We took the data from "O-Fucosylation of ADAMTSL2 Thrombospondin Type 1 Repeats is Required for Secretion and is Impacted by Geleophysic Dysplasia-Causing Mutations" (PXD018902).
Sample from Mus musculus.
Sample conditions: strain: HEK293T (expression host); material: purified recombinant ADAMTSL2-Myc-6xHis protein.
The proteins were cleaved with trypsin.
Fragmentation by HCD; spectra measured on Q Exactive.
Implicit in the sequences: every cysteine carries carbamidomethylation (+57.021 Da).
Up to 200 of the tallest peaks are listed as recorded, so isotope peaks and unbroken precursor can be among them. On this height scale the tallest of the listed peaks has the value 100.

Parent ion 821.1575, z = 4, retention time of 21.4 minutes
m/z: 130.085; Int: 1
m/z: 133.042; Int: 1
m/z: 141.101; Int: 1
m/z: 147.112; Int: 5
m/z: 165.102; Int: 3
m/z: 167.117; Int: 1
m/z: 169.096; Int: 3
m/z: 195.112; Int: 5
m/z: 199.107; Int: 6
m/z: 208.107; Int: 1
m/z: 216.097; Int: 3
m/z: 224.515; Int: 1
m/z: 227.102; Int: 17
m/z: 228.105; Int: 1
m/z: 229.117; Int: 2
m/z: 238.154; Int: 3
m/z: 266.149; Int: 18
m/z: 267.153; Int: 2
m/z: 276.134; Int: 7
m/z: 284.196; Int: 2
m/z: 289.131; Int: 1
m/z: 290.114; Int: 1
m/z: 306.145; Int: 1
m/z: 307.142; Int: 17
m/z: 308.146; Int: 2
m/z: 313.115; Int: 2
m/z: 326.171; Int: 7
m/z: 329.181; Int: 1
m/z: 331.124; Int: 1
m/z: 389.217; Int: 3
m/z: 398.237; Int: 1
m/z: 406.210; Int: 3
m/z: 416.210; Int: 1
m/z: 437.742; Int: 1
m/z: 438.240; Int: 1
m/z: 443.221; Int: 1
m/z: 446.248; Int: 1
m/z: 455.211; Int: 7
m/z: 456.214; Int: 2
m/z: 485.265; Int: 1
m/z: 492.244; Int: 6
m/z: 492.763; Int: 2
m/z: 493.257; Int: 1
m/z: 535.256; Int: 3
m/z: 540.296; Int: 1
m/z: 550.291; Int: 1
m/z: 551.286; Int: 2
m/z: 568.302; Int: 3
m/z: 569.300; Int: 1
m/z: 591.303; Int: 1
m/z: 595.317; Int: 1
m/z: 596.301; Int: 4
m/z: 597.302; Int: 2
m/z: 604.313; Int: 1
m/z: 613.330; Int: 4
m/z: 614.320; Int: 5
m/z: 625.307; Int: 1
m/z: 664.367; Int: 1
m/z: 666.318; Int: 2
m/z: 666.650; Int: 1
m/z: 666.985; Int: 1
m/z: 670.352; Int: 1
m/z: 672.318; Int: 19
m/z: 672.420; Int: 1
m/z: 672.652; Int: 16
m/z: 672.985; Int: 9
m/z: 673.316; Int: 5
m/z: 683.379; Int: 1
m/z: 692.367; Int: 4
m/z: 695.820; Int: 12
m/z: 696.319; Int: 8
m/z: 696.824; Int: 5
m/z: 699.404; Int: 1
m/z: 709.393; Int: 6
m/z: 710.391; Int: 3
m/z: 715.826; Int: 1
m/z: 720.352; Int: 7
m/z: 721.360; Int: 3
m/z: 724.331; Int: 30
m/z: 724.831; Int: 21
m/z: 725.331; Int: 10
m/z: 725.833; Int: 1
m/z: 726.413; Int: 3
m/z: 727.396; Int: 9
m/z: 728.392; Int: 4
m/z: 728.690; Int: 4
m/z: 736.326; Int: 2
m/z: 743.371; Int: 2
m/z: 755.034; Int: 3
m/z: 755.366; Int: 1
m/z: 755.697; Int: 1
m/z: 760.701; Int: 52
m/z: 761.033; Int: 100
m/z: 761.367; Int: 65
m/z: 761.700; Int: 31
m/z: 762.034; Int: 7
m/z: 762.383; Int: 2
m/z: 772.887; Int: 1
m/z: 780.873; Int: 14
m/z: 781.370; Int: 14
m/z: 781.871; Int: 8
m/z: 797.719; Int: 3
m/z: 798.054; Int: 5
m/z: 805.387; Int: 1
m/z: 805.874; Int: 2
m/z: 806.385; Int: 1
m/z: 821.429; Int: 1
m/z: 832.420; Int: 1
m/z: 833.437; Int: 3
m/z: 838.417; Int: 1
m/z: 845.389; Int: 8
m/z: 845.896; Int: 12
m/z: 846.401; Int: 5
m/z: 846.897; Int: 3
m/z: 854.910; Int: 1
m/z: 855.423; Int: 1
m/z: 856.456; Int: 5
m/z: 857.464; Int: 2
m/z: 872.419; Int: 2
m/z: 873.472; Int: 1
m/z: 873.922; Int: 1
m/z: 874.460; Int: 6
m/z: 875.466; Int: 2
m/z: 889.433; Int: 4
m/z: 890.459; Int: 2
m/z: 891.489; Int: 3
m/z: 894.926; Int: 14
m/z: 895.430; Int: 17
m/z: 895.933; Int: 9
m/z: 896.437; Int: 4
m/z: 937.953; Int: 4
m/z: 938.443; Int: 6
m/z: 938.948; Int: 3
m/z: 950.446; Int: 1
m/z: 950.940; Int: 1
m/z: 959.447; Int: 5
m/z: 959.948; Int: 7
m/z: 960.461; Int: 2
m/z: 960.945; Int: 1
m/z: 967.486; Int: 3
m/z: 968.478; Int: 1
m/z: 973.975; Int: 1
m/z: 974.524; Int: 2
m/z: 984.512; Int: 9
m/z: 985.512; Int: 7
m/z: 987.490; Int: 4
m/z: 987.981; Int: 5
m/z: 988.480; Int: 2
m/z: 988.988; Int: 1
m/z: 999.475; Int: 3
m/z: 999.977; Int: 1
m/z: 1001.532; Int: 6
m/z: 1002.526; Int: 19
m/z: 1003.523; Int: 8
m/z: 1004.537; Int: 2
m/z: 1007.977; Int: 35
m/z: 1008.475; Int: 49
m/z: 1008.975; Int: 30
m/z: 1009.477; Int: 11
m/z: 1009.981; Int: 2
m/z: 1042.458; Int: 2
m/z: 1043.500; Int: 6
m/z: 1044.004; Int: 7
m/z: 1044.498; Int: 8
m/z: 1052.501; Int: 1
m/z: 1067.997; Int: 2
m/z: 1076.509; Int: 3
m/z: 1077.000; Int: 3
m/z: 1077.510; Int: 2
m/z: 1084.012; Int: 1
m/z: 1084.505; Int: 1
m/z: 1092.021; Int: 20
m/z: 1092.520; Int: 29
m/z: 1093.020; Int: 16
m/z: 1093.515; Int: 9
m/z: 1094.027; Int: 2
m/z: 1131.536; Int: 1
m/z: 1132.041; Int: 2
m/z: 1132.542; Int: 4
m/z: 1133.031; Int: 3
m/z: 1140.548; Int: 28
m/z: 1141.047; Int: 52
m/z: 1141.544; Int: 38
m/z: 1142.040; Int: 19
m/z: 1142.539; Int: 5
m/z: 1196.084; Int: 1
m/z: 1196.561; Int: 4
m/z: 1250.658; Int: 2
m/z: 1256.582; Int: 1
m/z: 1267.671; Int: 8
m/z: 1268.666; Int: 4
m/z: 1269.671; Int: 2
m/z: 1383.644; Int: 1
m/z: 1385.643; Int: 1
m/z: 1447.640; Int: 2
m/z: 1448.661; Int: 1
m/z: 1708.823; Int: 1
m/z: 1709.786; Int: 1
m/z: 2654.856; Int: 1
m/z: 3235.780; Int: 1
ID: LGLNSQ(+0.98)LFQPPAPEVELGPSRGQESNEVCK (0.65); else LGLN(+0.98)SQLFQPPAPEVELGPSRGQESNEVCK (0.15); else LGLNSQLFQ(+0.98)PPAPEVELGPSRGQESNEVCK (0.05)
Same sequence; the site is what is uncertain.
Protein's organism: Mus musculus; Precursor neutral mass: 3280.601 Da
Fragment assignments, taking the likeliest candidate: 130.085: y1-NH3 | 133.042: imm. C(cam) | 141.101: internal-PA-CO | 147.112: y1 | 167.117: internal-PP-CO | 169.096: internal-PA | 195.112: internal-PP | 199.107: internal-PE-CO | 227.102: internal-PE | 228.105: internal-PE M+1 | 229.117: internal-EV | 266.149: internal-PPA | 267.153: internal-PPA M+1 | 276.134: internal-FQ | 284.196: b3 | 289.131: y2-H2O | 290.114: y2-NH3 | 307.142: y2 | 308.146: y2 M+1 | 313.115: internal-NSQ(+0.98)-H2O | 326.171: internal-PEV | 331.124: internal-NSQ(+0.98) | 389.217: internal-LFQ | 398.237: b4 | 406.210: y3 | 455.211: internal-PEVE | 456.214: internal-PEVE M+1 | 485.265: b5 | 492.244: internal-PPAPE | 535.256: y4 | 596.301: b6-H2O | 597.302: b6-H2O M+1 | 614.320: b6 | 672.318: y18 3+ | 672.652: y18 3+ M+1 | 672.985: y18 3+ M+2 | 673.316: y18 3+ M+3 | 695.820: y12 2+ | 696.319: y12 2+ M+1 | 696.824: y12 2+ M+2 | 699.404: a7 | 709.393: b7-H2O | 710.391: b7-H2O M+1 | 715.826: y13-NH3 2+ | 724.331: y13 2+ | 724.831: y13 2+ M+1 | 725.331: y13 2+ M+2 | 725.833: y13 2+ M+3 | 727.396: b7 | 736.326: y6 | 760.701: y21 3+ | 761.033: y21 3+ M+1 | 761.367: y21 3+ M+2 | 761.700: y21 3+ M+3 | 780.873: y14 2+ | 781.370: y14 2+ M+1 | 781.871: y14 2+ M+2 | 845.389: y15 2+ | 845.896: y15 2+ M+1 | 846.401: y15 2+ M+2 | 846.897: y15 2+ M+3 | 856.456: b8-H2O | 857.464: b8-H2O M+1 | 874.460: b8 | 875.466: b8 M+1 | 894.926: y16 2+ | 895.430: y16 2+ M+1 | 895.933: y16 2+ M+2 | 896.437: y16 2+ M+3 | 950.446: y17-H2O 2+ | 950.940: y17-H2O 2+ M+1 | 959.447: y17 2+ | 959.948: y17 2+ M+1 | 974.524: a9 | 984.512: b9-H2O | 985.512: b9-H2O M+1 | 999.475: y18-NH3 2+ | 999.977: y18-NH3 2+ M+1 | 1002.526: b9 | 1003.523: b9 M+1 | 1007.977: y18 2+ | 1008.475: y18 2+ M+1 | 1008.975: y18 2+ M+2 | 1009.477: y18 2+ M+3 | 1043.500: y19 2+ | 1044.004: y19 2+ M+1 | 1044.498: y19 2+ M+2 | 1092.021: y20 2+ | 1092.520: y20 2+ M+1 | 1093.020: y20 2+ M+2 | 1093.515: y20 2+ M+3 | 1131.536: y21-H2O 2+ | 1132.041: y21-H2O 2+ M+1 | 1132.542: y21-H2O 2+ M+2 | 1140.548: y21 2+ | 1141.047: y21 2+ M+1 | 1141.544: y21 2+ M+2 | 1142.040: y21 2+ M+3 | 1267.671: b12 | 1268.666: b12 M+1 | 1269.671: b12 M+2 | 1447.640: y13